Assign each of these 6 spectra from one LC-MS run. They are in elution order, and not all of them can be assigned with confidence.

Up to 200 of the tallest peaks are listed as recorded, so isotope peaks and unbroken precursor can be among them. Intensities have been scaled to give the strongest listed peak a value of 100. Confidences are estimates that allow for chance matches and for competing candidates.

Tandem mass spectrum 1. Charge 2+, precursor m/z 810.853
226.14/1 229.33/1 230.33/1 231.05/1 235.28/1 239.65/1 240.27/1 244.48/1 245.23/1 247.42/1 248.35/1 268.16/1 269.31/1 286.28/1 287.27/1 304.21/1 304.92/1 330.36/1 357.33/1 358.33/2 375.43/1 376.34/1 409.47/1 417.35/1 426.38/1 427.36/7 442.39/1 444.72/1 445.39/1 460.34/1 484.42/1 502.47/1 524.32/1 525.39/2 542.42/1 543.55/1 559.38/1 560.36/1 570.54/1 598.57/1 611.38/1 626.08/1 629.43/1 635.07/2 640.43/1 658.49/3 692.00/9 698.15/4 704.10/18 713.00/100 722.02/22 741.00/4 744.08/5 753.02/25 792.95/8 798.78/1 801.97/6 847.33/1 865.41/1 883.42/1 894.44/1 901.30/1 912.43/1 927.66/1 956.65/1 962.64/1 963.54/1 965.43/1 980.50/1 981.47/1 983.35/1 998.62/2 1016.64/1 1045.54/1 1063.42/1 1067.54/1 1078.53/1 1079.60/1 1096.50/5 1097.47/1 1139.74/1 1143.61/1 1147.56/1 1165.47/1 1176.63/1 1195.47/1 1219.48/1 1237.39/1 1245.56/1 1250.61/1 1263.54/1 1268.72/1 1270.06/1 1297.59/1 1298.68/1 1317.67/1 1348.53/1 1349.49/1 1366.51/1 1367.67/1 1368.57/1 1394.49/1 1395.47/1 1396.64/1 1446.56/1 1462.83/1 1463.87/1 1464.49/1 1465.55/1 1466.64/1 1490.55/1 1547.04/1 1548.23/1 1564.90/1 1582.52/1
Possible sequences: {"[TMT6plex]-QS[Phospho]PSSS[Phospho]PTRER": "50%", "[TMT6plex]-QS[Phospho]PS[Phospho]SSPTRER": "10%", "[TMT6plex]-QSPS[Phospho]SS[Phospho]PTRER": "10%", "[TMT6plex]-QS[Phospho]PSS[Phospho]SPTRER": "5%"}
Peaks accounted for under the best match: b2-H3PO4 = 427.36 | precursor-H2O^2+ = 801.97 | y9 = 1096.50 | y5 = 658.49 | y9-H3PO4 = 998.62 | b4-H3PO4 = 611.38 | y9 iso1 = 1097.47

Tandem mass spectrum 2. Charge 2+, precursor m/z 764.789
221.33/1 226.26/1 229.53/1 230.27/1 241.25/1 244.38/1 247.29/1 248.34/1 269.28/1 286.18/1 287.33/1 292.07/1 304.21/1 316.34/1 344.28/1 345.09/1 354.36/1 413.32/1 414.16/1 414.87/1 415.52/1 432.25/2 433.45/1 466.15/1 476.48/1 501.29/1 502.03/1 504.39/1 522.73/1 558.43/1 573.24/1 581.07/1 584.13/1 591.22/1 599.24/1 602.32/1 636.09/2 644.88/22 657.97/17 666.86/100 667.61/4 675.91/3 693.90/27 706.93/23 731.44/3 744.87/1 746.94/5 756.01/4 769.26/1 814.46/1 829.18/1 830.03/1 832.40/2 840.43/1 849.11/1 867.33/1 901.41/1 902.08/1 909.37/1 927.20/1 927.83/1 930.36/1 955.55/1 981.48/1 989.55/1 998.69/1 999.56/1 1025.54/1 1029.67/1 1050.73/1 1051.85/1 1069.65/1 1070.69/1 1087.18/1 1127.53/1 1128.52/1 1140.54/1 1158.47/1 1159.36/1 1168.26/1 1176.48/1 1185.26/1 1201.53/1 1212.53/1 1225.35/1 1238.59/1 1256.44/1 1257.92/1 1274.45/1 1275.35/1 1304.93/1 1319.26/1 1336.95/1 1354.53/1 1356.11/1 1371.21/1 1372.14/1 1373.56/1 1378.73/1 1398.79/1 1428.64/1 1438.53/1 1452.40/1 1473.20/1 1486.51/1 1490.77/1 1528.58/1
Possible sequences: {"[TMT6plex]-NC[Carbamidomethyl]S[Phospho]ASTS[Phospho]QER": "50%", "[TMT6plex]-NC[Carbamidomethyl]SAS[Phospho]TS[Phospho]QER": "35%"}
Peaks accounted for under the best match: precursor-H2O^2+ = 756.01 | b5-H3PO4 = 731.44

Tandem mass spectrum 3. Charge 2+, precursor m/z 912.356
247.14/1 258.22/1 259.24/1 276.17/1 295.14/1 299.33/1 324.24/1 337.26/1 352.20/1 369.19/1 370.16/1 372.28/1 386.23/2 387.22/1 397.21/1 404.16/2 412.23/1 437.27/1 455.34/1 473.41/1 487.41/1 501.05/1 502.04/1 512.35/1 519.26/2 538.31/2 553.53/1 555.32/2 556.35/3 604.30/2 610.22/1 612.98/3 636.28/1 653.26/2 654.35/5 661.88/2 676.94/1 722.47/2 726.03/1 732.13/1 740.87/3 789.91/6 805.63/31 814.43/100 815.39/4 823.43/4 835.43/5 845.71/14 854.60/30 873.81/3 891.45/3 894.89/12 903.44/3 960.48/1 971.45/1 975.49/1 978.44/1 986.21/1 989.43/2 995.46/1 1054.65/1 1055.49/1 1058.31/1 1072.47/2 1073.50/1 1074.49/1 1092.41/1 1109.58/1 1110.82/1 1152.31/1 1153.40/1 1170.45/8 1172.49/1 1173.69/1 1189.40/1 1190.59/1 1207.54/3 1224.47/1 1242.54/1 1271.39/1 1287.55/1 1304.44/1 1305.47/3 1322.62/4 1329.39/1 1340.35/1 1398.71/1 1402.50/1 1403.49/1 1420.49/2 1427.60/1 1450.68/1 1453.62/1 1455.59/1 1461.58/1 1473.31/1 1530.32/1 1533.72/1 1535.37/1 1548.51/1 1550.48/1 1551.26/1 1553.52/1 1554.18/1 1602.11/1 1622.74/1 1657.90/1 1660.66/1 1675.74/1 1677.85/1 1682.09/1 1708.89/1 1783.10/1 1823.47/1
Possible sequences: {"[TMT6plex]-SRT[Phospho]PS[Phospho]ASNDDQQE": "50%", "[TMT6plex]-S[Phospho]RTPS[Phospho]ASNDDQQE": "45%"}
Peaks accounted for under the best match: y10 = 1170.45 | b12-H3PO4^2+ = 789.91 | b3 = 654.35 | y7 = 835.43 | b10-H3PO4 = 1322.62 | b6-H3PO4 = 891.45 | b3-H3PO4 = 556.35 | precursor-H2O^2+ = 903.44 | b9-H3PO4 = 1207.54 | b9 = 1305.47 | y3-H2O = 386.23 | b10 = 1420.49 | b10-H3PO4^2+ = 661.88 | y4 = 519.26 | y3 = 404.16 | y10-H3PO4 = 1072.47 | b7-H3PO4 = 978.44 | b11-H3PO4 = 1450.68 | y10-H3PO4 iso1 = 1073.50

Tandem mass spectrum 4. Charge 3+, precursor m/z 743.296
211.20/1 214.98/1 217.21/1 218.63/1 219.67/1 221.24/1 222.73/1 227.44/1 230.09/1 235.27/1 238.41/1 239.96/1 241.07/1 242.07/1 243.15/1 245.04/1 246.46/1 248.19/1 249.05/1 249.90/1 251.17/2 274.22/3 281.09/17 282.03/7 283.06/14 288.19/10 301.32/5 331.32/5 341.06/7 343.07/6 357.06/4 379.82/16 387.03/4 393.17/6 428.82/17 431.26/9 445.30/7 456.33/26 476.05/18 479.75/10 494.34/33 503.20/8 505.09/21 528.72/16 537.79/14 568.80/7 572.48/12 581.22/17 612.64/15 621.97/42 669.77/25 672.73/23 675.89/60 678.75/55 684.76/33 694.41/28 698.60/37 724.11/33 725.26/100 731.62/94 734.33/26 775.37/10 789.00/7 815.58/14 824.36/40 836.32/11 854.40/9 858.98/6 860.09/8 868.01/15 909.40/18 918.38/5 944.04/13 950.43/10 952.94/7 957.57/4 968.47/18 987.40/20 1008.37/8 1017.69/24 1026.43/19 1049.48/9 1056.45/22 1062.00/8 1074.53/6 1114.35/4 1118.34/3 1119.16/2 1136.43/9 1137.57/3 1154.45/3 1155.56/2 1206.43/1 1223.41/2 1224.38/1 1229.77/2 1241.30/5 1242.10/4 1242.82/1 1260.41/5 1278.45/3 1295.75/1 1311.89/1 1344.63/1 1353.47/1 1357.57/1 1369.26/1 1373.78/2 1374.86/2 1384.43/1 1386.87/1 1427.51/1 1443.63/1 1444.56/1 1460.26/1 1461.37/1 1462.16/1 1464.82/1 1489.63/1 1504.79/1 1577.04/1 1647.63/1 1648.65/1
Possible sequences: {"[TMT6plex]-SGAM[Oxidation]S[Phospho]PMSWNSDASTSEAS": "80%", "[TMT6plex]-S[Phospho]GAM[Oxidation]SPMSWNSDASTSEAS": "5%"}
Peaks accounted for under the best match: b11^2+ = 731.62 | b10-H2O^2+ = 678.75 | b9-H2O^2+ = 621.97 | b13^2+ = 824.36 | y5 = 494.34 | b17-H2O^2+ = 1017.69 | b8-H2O = 1056.45 | b7 = 987.40 | b17^2+ = 1026.43 | y10 = 968.47 | b15-H2O^2+ = 909.40 | y6 = 581.22 | b6^2+ = 428.82 | b14^2+ = 868.01 | b13-H2O^2+ = 815.58 | b8^2+ = 537.79 | y9-H2O = 836.32 | b13-H3PO4^2+ = 775.37 | y3-H2O = 288.19 | y10-H2O = 950.43 | y9 = 854.40 | b18^2+ = 1062.00 | b3 = 445.30 | b16-H2O^2+ = 952.94 | b12^2+ = 789.00 | y11-H2O^2+ = 568.80 | b14-H2O^2+ = 858.98 | y4 = 393.17 | b8 = 1074.53 | b15^2+ = 918.38 | b9 = 1260.41 | y11 = 1154.45 | y11 iso1 = 1155.56

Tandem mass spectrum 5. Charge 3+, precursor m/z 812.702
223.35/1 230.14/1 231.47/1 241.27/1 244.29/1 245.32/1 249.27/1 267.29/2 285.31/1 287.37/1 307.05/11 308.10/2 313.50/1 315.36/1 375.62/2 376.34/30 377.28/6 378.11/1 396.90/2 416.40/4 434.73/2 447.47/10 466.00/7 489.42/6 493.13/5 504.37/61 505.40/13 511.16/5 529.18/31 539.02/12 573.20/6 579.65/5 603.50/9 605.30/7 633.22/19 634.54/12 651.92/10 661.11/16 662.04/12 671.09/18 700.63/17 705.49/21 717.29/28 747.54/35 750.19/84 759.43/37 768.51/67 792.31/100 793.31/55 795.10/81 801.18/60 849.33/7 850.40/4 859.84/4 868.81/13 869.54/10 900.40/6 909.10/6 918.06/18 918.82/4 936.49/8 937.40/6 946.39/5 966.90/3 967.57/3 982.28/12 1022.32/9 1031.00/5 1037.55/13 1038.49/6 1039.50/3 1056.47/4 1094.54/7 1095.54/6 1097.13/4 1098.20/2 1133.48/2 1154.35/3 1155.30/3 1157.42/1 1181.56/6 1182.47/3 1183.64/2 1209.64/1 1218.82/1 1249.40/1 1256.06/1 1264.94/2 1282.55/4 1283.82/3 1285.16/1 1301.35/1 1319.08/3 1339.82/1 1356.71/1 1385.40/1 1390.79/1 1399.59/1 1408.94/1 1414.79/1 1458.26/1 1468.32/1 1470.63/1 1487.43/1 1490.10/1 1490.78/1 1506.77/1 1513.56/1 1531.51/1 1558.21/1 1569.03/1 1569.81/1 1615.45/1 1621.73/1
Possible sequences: {"[TMT6plex]-FTGVASGSTGSTGS[Phospho]C[Carbamidomethyl]S[Phospho]VGAK[TMT6plex]": "85%"}
Peaks accounted for: b6 = 792.31 | y3 = 504.37 | b6 iso1 = 793.31 | y1 = 376.34 | b5 = 705.49 | b17-H3PO4^2+ = 918.06 | y11^2+ = 700.63 | b16-H3PO4^2+ = 868.81 | b9 = 1037.55 | y3 iso1 = 505.40 | b19-H3PO4^2+ = 982.28 | b10-H2O^2+ = 539.02 | b4 = 634.54 | y2 = 447.47 | y4 = 603.50 | b8 = 936.49 | b10 = 1094.54 | y6^2+ = 466.00 | b8 iso1 = 937.40 | b10 iso1 = 1095.54 | b11 = 1181.56 | b9 iso1 = 1038.49 | b18-H3PO4^2+ = 946.39 | b12 = 1282.55 | y8-H3PO4 = 1056.47 | b11 iso1 = 1182.47 | y8 = 1154.35 | b17^2+ = 966.90 | y11 = 1399.59

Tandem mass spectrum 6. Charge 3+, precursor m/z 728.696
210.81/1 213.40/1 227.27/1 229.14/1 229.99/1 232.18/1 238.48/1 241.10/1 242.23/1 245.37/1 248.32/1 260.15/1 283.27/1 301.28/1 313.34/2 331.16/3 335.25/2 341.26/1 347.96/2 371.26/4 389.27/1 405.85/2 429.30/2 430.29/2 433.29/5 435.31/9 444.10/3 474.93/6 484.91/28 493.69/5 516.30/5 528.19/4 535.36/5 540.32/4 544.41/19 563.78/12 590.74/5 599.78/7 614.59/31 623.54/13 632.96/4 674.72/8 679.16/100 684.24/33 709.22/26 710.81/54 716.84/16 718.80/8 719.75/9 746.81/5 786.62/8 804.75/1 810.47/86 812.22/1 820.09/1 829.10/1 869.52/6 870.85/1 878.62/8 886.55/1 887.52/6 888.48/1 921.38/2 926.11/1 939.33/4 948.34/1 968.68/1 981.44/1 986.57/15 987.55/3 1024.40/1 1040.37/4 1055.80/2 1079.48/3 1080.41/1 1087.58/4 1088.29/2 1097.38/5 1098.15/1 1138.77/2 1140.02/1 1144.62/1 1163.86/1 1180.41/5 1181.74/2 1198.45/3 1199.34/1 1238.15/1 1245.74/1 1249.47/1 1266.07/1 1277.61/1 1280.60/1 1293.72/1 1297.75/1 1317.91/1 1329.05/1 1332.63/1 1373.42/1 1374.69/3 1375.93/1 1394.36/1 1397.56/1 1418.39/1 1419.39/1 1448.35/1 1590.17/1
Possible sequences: {"[TMT6plex]-SIQDLTVTGTEPGQVSS[Phospho]R": "55%", "[TMT6plex]-SIQDLTVTGTEPGQVS[Phospho]SR": "45%"}
Peaks accounted for under the best match: b11-H2O^2+ = 679.16 | y7 = 810.47 | b10-H2O^2+ = 614.59 | b8^2+ = 544.41 | b7 = 986.57 | b10^2+ = 623.54 | b9-H2O^2+ = 563.78 | b15^2+ = 878.62 | b5 = 786.62 | y11^2+ = 599.78 | b6 = 887.52 | y10 = 1097.38 | y8 = 939.33 | y4 = 528.19 | y9 = 1040.37 | b8 = 1087.58 | y10-H2O = 1079.48 | y3-H3PO4 = 331.16 | b7 iso1 = 987.55 | b11 = 1374.69 | y11 = 1198.45 | y7^2+ = 405.85 | y3 = 429.30 | y10-H2O iso1 = 1080.41 | b6 iso1 = 888.48 | y11 iso1 = 1199.34

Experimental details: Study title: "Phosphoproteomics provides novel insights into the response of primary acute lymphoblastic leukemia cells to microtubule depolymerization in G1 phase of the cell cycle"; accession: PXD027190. The biological source of the sample is Homo sapiens. The sample: strain: ALL-5 primary acute lymphoblastic leukemia cells; material: cells (G1 phase, elutriated); health: acute lymphoblastic leukemia; medium: Iscove's Modified Dulbecco's Medium with supplements; extract: phosphopeptide enriched (TiO2 and Fe-NTA). The enzyme used for digestion was trypsin. The peptides were measured on Orbitrap Fusion Lumos. Fragment m/z values are accurate only to about 0.5.